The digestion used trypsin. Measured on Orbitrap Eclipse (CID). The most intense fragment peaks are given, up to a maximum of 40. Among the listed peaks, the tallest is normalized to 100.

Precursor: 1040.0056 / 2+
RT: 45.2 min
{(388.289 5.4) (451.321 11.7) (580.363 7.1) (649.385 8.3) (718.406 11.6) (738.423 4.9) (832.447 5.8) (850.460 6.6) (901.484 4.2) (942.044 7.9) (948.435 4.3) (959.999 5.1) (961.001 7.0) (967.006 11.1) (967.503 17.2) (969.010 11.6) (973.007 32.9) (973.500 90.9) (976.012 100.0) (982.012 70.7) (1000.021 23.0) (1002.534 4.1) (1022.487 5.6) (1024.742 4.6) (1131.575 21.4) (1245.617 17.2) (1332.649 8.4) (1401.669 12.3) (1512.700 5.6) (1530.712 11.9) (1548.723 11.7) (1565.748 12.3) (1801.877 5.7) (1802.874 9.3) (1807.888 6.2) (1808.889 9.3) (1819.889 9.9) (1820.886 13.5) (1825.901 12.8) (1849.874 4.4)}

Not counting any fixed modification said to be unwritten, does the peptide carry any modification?
Yes. Modification(s): a TMTpro tag on the N-terminus, phosphorylation on S9 and a TMTpro tag on K11.

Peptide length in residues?
The peptide is 11 residues long.

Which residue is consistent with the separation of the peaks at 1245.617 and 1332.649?
The separation is 87.032, consistent with serine (S) at residue mass 87.032.

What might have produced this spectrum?
#1 [TMTpro]-YNRYTENSS[Phospho]EK[TMTpro] [99%]

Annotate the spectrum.
y1 (451.321) | y2 (580.363) | y3-H3PO4 (649.385) | b3 (738.423) | y5-H3PO4 (850.460) | b4 (901.484) | y5 (948.435) | b5 (1002.534) | b6 (1131.575) | b7 (1245.617) | b8 (1332.649) | b9-H3PO4 (1401.669) | b10-H3PO4 (1530.712)

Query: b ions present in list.
b3, b4, b5, b6, b7 and b8.

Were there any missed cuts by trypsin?
1 in total, after R3.

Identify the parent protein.
Btz domain-containing protein (PF3D7_1415400, Q8ILU2), residues 965 to 975.

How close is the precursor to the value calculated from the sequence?
Error 0.0 ppm vs. calculated m/z 1040.0056.